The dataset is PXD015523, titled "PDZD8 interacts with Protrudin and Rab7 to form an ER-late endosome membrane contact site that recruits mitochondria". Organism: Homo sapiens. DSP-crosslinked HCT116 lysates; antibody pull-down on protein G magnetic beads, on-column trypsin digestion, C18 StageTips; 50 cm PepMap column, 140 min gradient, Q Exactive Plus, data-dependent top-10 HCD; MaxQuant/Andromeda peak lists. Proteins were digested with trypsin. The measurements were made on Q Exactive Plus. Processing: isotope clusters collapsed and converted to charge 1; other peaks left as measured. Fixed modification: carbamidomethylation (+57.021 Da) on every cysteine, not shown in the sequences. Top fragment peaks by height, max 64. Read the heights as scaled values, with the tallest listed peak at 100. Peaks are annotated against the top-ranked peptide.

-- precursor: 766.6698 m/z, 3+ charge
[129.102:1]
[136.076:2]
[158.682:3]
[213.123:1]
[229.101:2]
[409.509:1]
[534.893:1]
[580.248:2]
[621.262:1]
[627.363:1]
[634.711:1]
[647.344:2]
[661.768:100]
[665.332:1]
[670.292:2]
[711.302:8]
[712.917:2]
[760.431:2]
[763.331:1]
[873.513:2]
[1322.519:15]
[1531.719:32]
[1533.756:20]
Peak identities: y11 1322.519; y11^2 661.768
Best candidate: VFLM(ox)DPAWNPAAEDQCFDR, low
Precursor neutral mass: 2296.988 Da